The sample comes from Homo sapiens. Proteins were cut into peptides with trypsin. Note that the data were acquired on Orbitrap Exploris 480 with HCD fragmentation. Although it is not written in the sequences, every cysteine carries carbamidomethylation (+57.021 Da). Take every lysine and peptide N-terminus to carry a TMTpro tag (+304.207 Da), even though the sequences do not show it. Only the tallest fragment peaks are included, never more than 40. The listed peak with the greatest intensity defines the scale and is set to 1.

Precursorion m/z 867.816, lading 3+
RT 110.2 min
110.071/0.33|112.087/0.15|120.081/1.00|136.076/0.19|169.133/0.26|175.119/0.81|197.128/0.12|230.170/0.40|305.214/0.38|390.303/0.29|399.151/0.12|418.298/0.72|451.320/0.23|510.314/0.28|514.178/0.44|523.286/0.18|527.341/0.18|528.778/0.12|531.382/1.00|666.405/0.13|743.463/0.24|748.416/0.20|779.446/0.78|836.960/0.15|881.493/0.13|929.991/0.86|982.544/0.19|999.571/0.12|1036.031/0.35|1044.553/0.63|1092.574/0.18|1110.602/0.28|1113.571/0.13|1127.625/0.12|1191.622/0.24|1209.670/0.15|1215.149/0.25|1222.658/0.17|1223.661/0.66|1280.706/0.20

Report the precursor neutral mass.
Subtract 1.00728 from the m/z and multiply the result by 3: 2600.426 Da.

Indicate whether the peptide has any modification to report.
No.

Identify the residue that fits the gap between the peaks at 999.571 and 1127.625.
Between the peaks lies a gap of 128.054, matching glutamine (Q), for which the residue mass is 128.059.

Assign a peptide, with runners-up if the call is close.
1. ILPDGEDFLAVQTSQGVPVRR, 99%

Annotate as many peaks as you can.
120.08 is imm. F, 531.38 is b2, 929.99 is y17^2, 175.12 is y1, 779.45 is y14^2, 418.30 is b1, 1044.55 is b7, 514.18 is int(PDGED), 305.21 is intact tag, 1036.03 is y19^2, 390.30 is a1, 1110.60 is y10-17, 510.31 is y4-17, 169.13 is int(VP-28), 743.46 is b4, 1191.62 is b8, 1280.71 is y12-17, 982.54 is y9-17, 1092.57 is y20^2, 527.34 is y4, 836.96 is y15^2, 1209.67 is y11-17, 112.09 is imm. R-17, 666.41 is y6-17, 881.49 is y8-17, 399.15 is int(PDGE), 197.13 is int(VP), 1127.63 is y10, 999.57 is y9

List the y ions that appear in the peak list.
y1, y4, y9, y10, y14, y15, y17, y19 and y20.

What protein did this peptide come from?
Phosphatidylinositol 3,4,5-trisphosphate 5-phosphatase 2 (INPPL1, O15357), residues 71 to 91.

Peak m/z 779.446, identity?
That peak, m/z 779.446, is y14^2: the last 14 residues (FLAVQTSQGVPVRR), charge 2+.